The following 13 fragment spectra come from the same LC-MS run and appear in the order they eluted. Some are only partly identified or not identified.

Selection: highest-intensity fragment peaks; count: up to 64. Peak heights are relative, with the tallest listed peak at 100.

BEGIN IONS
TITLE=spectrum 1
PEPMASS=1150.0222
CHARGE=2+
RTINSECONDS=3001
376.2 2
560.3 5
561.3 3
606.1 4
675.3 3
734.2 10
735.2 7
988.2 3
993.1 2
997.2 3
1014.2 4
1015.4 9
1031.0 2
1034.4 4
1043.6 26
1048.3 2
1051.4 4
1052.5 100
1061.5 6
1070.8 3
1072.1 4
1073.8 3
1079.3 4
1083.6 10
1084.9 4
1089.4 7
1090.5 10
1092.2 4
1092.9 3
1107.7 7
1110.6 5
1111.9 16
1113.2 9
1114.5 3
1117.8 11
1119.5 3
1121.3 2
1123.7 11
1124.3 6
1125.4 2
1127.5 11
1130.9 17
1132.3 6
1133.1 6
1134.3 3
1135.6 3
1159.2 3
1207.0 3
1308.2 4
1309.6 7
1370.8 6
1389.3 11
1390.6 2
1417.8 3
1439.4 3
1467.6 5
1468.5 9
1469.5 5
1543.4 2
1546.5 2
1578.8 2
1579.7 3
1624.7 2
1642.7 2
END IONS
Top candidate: (+229.16)-SYGS(+79.97)QPNS(+79.97)PTSEDLAK(+229.16) (confidence 15%) / (+229.16)-S(+79.97)YGSQPNS(+79.97)PTSEDLAK(+229.16) (confidence 15%) / (+229.16)-SY(+79.97)GSQPNS(+79.97)PTSEDLAK(+229.16) (confidence 10%) / (+229.16)-SYGS(+79.97)QPNSPTS(+79.97)EDLAK(+229.16) (confidence 10%)
Peak annotations (top candidate):
  376.2 y1
  1370.8 y10
  1043.6 b7
  1624.7 b12
  1578.8 y12-17
  1390.6 b10-18
  1015.4 a7
  1579.7 y12-17 M+1

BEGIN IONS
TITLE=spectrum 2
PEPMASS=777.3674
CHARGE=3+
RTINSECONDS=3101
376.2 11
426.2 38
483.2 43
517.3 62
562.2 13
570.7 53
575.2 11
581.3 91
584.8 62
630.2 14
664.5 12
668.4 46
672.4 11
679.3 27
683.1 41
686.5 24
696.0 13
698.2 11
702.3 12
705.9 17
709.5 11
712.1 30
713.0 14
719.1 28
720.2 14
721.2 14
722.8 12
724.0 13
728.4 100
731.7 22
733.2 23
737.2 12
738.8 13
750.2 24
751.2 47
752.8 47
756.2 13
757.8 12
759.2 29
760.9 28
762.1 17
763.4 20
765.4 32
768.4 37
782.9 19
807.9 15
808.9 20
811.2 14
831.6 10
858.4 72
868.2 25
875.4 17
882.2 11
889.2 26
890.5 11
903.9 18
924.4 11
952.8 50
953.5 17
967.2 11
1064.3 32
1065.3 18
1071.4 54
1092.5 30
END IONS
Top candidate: (+229.16)-EESGEQLS(+79.97)PPVEAGQGPPGR (confidence 90%) / (+229.16)-EES(+79.97)GEQLSPPVEAGQGPPGR (confidence 10%)
Chemical formula: C92[13C]4H154N26[15N]O38P; Share of listed intensity explained: 34%; Protein match: Zinc finger and BTB domain containing 16 (Zbtb16, Q3UQ17)
Peak annotations (top candidate):
  426.2 y4
  483.2 y5
  668.4 y7
  868.2 y9
  967.2 y10
  1064.3 y11
  581.3 y12^2
  664.5 y13^2
  575.2 b3
  889.2 b6
  731.7 b11^2
  924.4 b15^2
  952.8 b16^2
  1071.4 b8-98
  722.8 b11-18^2
  782.9 b13-98^2
  811.2 b14-98^2
  875.4 b15-98^2
  903.9 b16-98^2
  721.2 y14^2 or y8-18
  1065.3 y11 M+1

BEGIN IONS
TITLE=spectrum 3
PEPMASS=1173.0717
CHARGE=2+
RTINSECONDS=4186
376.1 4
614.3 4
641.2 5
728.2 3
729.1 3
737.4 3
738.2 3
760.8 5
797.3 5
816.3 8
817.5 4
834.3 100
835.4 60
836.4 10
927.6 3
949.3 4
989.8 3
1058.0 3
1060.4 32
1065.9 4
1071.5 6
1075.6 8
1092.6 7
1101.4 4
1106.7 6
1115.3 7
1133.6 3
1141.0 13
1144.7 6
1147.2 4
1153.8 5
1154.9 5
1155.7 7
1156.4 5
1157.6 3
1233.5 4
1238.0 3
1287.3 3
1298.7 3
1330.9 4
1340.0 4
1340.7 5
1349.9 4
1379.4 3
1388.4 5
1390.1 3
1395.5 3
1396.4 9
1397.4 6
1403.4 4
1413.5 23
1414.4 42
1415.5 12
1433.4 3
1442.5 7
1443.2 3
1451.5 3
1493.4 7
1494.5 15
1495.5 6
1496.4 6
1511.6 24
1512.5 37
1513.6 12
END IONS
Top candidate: (+229.16)-VATLNS(+79.97)EEENDPPTYK(+229.16) (confidence 95%)
Chemical formula: C93[13C]8H160N21[15N]2O38P; Share of listed intensity explained: 46%; Protein match: Vigilin (Hdlbp, Q8VDJ3)
Peak annotations:
  376.1 y1
  737.4 y4
  834.3 y5
  949.3 y6
  614.3 b4
  728.2 b5
  1396.4 b10
  1511.6 b11
  816.3 y5-18
  797.3 b6-98
  1298.7 b10-98
  1379.4 b10-17
  1413.5 b11-98
  1493.4 b11-18
  1494.5 b11-17
  835.4 y5 M+1
  1397.4 b10 M+1
  1495.5 b11-17 M+1

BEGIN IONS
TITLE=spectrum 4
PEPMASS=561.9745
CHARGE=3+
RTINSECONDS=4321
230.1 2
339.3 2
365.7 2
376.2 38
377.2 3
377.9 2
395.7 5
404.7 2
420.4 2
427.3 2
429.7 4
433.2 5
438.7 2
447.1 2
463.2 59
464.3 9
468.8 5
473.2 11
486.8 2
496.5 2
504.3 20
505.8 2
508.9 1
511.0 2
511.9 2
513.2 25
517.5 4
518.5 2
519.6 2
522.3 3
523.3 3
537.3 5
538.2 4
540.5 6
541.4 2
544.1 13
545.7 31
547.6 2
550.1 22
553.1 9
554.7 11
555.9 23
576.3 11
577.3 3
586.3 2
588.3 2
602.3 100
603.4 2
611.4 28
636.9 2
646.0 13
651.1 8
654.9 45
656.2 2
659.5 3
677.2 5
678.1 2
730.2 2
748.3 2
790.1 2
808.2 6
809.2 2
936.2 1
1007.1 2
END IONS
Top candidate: (+229.16)-S(+79.97)NPSIQATLSK(+229.16) (confidence 75%) / (+229.16)-SNPS(+79.97)IQATLSK(+229.16) (confidence 25%)
Protein match: CREB-regulated transcription coactivator 3 (Crtc3, Q91X84)
Peak annotations (top candidate):
  376.2 y1
  463.2 y2
  576.3 y3
  339.3 y4^2
  808.2 b5
  468.8 b6^2
  504.3 b7^2
  554.7 b8^2
  611.4 b9^2
  654.9 b10^2
  659.5 y4-18
  429.7 y6-18^2
  395.7 b5-18^2
  505.8 b8-98^2
  545.7 b8-18^2
  602.3 b9-18^2
  646.0 b10-18^2
  555.9 parent-18^3
  377.2 y1 M+1
  464.3 y2 M+1
  577.3 y3 M+1
  809.2 b5 M+1

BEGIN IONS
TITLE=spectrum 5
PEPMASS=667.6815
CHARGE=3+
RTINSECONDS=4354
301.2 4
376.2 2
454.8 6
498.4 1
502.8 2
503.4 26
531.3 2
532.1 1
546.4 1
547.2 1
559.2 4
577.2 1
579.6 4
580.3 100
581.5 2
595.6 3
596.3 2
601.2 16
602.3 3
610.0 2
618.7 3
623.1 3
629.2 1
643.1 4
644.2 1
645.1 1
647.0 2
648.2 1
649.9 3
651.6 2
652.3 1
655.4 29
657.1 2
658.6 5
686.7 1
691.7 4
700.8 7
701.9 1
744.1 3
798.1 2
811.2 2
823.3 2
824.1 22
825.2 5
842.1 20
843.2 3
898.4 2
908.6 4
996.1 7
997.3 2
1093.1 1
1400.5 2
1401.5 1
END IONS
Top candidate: (+229.16)-C(+57.02)SS(+79.97)PTPGPPPLPQK(+229.16) (confidence 70%) / (+229.16)-C(+57.02)S(+79.97)SPTPGPPPLPQK(+229.16) (confidence 25%)
Protein match: Liprin-beta-2 (Ppfibp2, O35711)
Peak annotations (top candidate):
  601.2 y3
  301.2 y3^2
  811.2 y5
  908.6 y6
  454.8 y6^2
  503.4 y7^2
  580.3 y9^2
  842.1 b5
  996.1 b7
  1400.5 b11
  643.1 b4-98
  744.1 b5-98
  824.1 b5-18
  691.7 b11-18^2
  602.3 y3 M+1
  644.2 b4-98 M+1
  825.2 b5-18 M+1
  843.2 b5 M+1
  997.3 b7 M+1
  1401.5 b11 M+1

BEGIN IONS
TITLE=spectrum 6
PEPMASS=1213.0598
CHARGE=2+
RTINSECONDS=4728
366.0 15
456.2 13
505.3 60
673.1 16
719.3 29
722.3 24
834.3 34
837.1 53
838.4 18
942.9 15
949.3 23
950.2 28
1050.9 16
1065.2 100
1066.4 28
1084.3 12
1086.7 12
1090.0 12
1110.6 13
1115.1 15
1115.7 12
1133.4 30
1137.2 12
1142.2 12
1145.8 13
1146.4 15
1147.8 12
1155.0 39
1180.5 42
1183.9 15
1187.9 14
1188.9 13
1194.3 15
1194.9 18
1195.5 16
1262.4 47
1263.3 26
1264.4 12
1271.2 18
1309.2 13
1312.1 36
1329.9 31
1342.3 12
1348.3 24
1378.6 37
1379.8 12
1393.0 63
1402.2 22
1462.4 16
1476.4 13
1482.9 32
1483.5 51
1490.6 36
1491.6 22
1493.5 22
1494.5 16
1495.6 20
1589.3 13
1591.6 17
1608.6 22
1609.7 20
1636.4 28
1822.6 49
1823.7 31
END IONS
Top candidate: (+229.16)-LLHEDLDES(+79.97)DDDVDEK(+229.16) (confidence 99%)
Chemical formula: C93[13C]8H160N21[15N]2O43P; Share of listed intensity explained: 50%; Protein match: Arf-GAP with SH3 domain, ANK repeat and PH domain-containing protein 2 (Asap2, Q7SIG6)
Peak annotations:
  505.3 y2
  719.3 y4
  834.3 y5
  949.3 y6
  456.2 b2
  722.3 b4
  837.1 b5
  950.2 b6
  1065.2 b7
  1194.3 b8
  1476.4 b10
  1591.6 b11
  1133.4 y8-98
  1262.4 y9-98
  1342.3 y9-18
  1490.6 y11-98
  1378.6 b10-98
  1493.5 b11-98
  1608.6 b12-98
  1822.6 b14-98
  1263.3 y9-98 M+1
  1379.8 b10-98 M+1
  1491.6 y11-98 M+1
  1494.5 b11-98 M+1
  1609.7 b12-98 M+1
  1823.7 b14-98 M+1

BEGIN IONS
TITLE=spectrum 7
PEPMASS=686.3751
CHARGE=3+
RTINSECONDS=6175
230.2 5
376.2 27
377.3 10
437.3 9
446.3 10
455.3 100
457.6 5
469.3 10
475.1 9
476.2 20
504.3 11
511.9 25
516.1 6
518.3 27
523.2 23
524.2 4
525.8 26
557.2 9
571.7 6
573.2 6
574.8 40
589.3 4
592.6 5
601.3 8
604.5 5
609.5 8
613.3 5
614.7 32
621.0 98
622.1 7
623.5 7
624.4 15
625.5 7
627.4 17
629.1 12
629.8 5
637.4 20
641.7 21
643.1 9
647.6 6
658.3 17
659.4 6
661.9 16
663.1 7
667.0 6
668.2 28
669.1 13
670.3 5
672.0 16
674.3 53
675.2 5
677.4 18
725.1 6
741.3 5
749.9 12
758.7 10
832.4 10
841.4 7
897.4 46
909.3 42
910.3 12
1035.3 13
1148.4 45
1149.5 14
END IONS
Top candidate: (+229.16)-ASVGQS(+79.97)PVLPSTTFK(+229.16) (confidence 95%)
Chemical formula: C84[13C]8H152N19[15N]2O29P; Share of listed intensity explained: 47%; Protein match: Regulation of nuclear pre-mRNA domain-containing protein 2 (Rprd2, Q6NXI6)
Peak annotations:
  376.2 y1
  523.2 y2
  624.4 y3
  909.3 y6
  455.3 y6^2
  511.9 y7^2
  1035.3 b8
  518.3 b8^2
  1148.4 b9
  574.8 b9^2
  623.5 b10^2
  667.0 b11^2
  841.4 b14^2
  741.3 b6-98
  469.3 b8-98^2
  525.8 b9-98^2
  668.2 b12-98^2
  758.7 b13-18^2
  832.4 b14-18^2
  377.3 y1 M+1
  524.2 y2 M+1
  625.5 y3 M+1
  910.3 y6 M+1
  1149.5 b9 M+1

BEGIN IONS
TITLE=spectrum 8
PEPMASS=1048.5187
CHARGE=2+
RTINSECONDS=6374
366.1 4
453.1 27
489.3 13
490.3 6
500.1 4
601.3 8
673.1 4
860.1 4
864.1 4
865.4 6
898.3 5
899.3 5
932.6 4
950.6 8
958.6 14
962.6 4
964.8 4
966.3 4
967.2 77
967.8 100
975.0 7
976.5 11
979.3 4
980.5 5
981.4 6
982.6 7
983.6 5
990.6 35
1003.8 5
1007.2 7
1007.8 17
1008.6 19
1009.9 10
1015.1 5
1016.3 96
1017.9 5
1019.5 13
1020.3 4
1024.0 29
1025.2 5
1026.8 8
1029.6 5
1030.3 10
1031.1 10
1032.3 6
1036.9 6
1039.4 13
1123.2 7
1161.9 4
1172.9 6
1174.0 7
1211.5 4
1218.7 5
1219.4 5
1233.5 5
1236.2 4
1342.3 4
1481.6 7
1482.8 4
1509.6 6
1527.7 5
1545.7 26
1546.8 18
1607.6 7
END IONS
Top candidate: (+229.16)-GPS(+79.97)PETGAAAM(+15.99)AESIIIR (confidence 90%)
Chemical formula: C83[13C]4H148N22[15N]O32PS; Share of listed intensity explained: 16%; Protein match: Nuclear protein localization protein 4 homolog (Nploc4, A0A991EQV5)
Peak annotations:
  601.3 y5
  1019.5 y9
  1218.7 y12
  1545.7 y15
  1527.7 y15-18
  366.1 b2-18
  453.1 b3-98
  979.3 b9-98
  1039.4 parent-18^2
  1546.8 y15 M+1

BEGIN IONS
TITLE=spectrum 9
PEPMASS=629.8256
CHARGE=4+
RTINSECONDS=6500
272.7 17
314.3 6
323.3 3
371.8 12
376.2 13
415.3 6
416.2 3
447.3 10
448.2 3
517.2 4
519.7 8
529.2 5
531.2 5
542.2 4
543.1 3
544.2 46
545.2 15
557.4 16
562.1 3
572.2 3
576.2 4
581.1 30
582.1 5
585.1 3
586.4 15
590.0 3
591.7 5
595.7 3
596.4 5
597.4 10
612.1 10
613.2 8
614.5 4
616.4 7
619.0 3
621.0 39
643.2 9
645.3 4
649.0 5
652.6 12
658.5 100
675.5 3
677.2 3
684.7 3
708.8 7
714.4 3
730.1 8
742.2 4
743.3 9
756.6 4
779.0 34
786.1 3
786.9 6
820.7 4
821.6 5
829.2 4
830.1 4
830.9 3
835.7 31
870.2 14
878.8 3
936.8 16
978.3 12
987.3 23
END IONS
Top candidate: (+229.16)-TRPGSFQSLS(+79.97)DALSDTPAK(+229.16) (confidence 60%) / (+229.16)-TRPGSFQS(+79.97)LSDALSDTPAK(+229.16) (confidence 20%) / (+229.16)-TRPGS(+79.97)FQSLSDALSDTPAK(+229.16) (confidence 15%)
Protein match: Spermatogenesis-defective protein 39 homolog (Vipas39, Q8BGQ1)
Peak annotations (top candidate):
  376.2 y1
  447.3 y2
  544.2 y3
  272.7 y3^2
  645.3 y4
  821.6 y13^2
  779.0 b12^2
  835.7 b13^2
  936.8 b15^2
  987.3 b16^2
  730.1 b12-98^2
  743.3 b11^2 or y5-17
  448.2 y2 M+1
  545.2 y3 M+1

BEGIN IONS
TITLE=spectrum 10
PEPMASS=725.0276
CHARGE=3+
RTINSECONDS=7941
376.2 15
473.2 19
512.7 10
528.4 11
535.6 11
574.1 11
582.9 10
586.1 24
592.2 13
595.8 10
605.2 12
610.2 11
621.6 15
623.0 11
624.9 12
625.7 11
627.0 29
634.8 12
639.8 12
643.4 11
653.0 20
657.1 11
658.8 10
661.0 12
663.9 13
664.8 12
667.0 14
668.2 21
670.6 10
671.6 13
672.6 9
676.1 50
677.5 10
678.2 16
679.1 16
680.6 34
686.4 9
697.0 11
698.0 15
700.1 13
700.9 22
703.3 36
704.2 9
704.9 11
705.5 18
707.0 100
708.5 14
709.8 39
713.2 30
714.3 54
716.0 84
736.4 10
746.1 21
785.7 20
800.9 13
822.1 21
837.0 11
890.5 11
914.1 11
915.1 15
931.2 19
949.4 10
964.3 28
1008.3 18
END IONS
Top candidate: (+229.16)-LNSVVGEY(+79.97)ANAC(+57.02)LQVAR (confidence 65%) / (+229.16)-LNS(+79.97)VVGEYANAC(+57.02)LQVAR (confidence 25%)
Protein match: Isoamyl acetate-hydrolyzing esterase 1 homolog (Iah1, Q9DB29)
Peak annotations (top candidate):
  473.2 y4
  746.1 y6
  931.2 y8
  623.0 y10^2
  716.0 y12^2
  621.6 b9^2
  714.3 b11^2
  964.3 b15^2
  586.1 y5 or b8^2

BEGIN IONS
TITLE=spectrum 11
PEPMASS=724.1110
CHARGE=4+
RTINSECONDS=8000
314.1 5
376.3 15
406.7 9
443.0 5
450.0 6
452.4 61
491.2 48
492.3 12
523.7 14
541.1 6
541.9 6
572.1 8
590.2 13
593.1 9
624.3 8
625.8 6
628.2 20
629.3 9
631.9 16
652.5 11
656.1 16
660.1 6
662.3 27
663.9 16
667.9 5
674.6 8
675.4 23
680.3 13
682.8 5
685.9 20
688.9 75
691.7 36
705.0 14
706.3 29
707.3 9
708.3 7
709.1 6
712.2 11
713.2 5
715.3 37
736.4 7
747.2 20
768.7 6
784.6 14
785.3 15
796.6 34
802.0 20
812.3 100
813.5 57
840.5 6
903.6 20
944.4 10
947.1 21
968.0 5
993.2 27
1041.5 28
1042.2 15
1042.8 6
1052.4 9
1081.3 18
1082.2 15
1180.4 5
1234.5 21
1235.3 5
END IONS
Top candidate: (+229.16)-AIVDALPPPC(+57.02)ES(+79.97)AC(+57.02)SLPTDVDK(+229.16) (confidence 65%) / (+229.16)-AIVDALPPPC(+57.02)ESAC(+57.02)S(+79.97)LPTDVDK(+229.16) (confidence 30%)
Protein match: Inorganic pyrophosphatase (Ppa1, Q9D819)
Peak annotations (top candidate):
  376.3 y1
  491.2 y2
  590.2 y3
  452.4 y6^2
  667.9 y10^2
  944.4 y14^2
  993.2 y15^2
  1041.5 y16^2
  628.2 b4
  812.3 b6
  572.1 y3-18
  947.1 b16-98^2
  492.3 y2 M+1
  629.3 b4 M+1
  813.5 b6 M+1

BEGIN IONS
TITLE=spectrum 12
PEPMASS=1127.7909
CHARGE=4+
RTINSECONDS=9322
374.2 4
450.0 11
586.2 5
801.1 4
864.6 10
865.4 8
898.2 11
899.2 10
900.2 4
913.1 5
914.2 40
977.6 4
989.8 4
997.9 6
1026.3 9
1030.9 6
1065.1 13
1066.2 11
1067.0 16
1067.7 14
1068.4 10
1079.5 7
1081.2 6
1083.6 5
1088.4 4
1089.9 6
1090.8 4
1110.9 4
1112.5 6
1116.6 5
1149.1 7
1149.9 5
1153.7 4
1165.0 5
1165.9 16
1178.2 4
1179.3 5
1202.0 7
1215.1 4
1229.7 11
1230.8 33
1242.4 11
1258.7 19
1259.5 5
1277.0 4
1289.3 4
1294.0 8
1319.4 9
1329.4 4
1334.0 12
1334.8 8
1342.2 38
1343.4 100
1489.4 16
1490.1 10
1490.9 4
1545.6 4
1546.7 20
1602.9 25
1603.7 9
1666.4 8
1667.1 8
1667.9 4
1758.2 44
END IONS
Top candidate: (+229.16)-EASS(+79.97)PPTHIQLQEEM(+15.99)EPVEGPAPPVLIQLS(+79.97)PPNTDAGAR (confidence 65%) / (+229.16)-EAS(+79.97)SPPTHIQLQEEM(+15.99)EPVEGPAPPVLIQLS(+79.97)PPNTDAGAR (confidence 15%)
Protein match: Apoptotic chromatin condensation inducer in the nucleus (Acin1, Q9JIX8)
Peak annotations (top candidate):
  374.2 y4
  801.1 y8
  898.2 y9
  450.0 y9^2
  1065.1 y10
  1026.3 y20^2
  1067.0 b16^2
  1165.0 b18^2
  1229.7 b19^2
  1289.3 y12-17
  586.2 b4-98
  1329.4 a10
  1342.2 b22^2 or y26-98^2
  1066.2 y10 M+1

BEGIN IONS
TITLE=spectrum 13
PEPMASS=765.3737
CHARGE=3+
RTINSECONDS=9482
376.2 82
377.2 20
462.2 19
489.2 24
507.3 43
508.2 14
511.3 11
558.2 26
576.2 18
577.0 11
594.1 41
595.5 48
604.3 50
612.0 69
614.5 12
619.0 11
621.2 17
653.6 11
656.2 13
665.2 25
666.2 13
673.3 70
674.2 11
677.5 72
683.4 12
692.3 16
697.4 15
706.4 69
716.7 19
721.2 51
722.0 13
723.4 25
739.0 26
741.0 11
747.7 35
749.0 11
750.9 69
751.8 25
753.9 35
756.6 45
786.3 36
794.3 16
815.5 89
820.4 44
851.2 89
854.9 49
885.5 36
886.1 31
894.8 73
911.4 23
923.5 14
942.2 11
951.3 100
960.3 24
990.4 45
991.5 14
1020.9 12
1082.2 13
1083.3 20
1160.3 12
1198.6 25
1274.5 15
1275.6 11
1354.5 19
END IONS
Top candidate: (+229.16)-AQS(+79.97)EEDLSALFEASMK(+229.16) (confidence 75%) / (+229.16)-AQSEEDLS(+79.97)ALFEASMK(+229.16) (confidence 15%)
Protein match: Hydroxyacid-oxoacid transhydrogenase, mitochondrial (Adhfe1, Q8R0N6)
Peak annotations (top candidate):
  376.2 y1
  507.3 y2
  594.1 y3
  665.2 y4
  794.3 y5
  721.2 y11^2
  621.2 b9^2
  677.5 b10^2
  750.9 b11^2
  815.5 b12^2
  851.2 b13^2
  894.8 b14^2
  960.3 b15^2
  489.2 y2-18
  923.5 y6-18
  885.5 b14-18^2
  576.2 y3-18 or b8-18^2
  951.3 b6-18 or b15-18^2
  377.2 y1 M+1
  508.2 y2 M+1
  666.2 y4 M+1

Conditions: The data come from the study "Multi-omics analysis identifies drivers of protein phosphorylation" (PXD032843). Sample source (organism): Mus musculus. Conditions of this sample: strain: Collaborative Cross strains (mixed in multiplex); material: liver; treatment: fasted 6 hours; extract: Fe-NTA phosphopeptide enrichment; multiplexed samples: male and female mice of 58 Collaborative Cross strains plus pooled reference. Cleavage enzyme: trypsin. Fragmentation: CID. Low-resolution MS/MS; allow 0.5 m/z on fragment masses.